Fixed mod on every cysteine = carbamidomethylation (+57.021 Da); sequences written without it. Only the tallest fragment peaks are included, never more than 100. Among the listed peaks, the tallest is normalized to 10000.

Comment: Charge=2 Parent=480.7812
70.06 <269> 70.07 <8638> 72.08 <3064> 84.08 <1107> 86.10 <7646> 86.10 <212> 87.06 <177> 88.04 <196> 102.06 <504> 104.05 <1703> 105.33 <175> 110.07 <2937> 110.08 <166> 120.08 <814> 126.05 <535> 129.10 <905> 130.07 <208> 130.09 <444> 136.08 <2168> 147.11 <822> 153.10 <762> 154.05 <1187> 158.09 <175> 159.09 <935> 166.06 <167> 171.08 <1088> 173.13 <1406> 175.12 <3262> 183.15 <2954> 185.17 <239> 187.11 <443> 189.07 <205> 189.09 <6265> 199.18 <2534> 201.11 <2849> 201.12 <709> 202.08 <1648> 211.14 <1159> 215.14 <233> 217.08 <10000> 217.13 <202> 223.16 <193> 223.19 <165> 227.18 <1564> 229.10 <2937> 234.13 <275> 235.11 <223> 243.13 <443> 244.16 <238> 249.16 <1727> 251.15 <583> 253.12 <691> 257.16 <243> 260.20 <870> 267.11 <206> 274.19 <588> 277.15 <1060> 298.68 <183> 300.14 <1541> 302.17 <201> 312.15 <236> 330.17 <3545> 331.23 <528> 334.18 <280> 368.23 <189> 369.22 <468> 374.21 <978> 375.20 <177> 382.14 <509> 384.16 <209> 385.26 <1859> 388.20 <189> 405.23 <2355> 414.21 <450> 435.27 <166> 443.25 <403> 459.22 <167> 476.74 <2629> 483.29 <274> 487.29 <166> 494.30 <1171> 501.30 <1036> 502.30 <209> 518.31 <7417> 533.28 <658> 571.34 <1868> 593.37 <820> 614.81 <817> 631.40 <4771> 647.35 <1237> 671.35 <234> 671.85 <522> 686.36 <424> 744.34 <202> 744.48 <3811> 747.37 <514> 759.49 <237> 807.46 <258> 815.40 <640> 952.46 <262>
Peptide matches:
  SELILMVR | very high
Modified residues: none | Molecular formula: C42H77N11O12S | Precursor mass error: +0.5 ppm | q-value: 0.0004 | Protein match: Obscurin (PSYICH_LOCUS8494, A0A9P0GFX6) | Protein positions: 2357-2364 | Neutral mass: 959.548 Da | Order not shown by the fragments: S1-E2
Peak labels: 72.08 -> immonium V | 86.10 -> immonium L/I | 102.06 -> immonium E | 104.05 -> immonium M | 158.09 -> y(1)-NH3 | 175.12 -> y(1) | 189.09 -> a(2) | 199.18 -> LI-CO internal | 215.14 -> EL-CO internal | 217.08 -> b(2) | 227.18 -> LI internal | 243.13 -> EL internal | 257.16 -> y(2)-NH3 | 274.19 -> y(2) | 302.17 -> a(3) | 312.15 -> b(3)-H2O | 330.17 -> b(3) | 388.20 -> y(3)-NH3 | 405.23 -> y(3) | 443.25 -> b(4) | 518.31 -> y(4) | 631.40 -> y(5) | 744.48 -> y(6)

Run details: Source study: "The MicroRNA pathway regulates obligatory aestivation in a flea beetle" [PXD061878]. Organism of origin: Psylliodes chrysocephalus. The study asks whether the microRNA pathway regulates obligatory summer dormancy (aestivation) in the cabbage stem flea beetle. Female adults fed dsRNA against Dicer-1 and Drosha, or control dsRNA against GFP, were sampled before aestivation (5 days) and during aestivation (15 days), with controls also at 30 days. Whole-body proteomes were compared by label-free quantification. Experimental condition: material: whole body, adult females (pool of 4). Enzyme used for proteolysis: trypsin. Mass spectrometer Q Exactive, fragmentation HCD.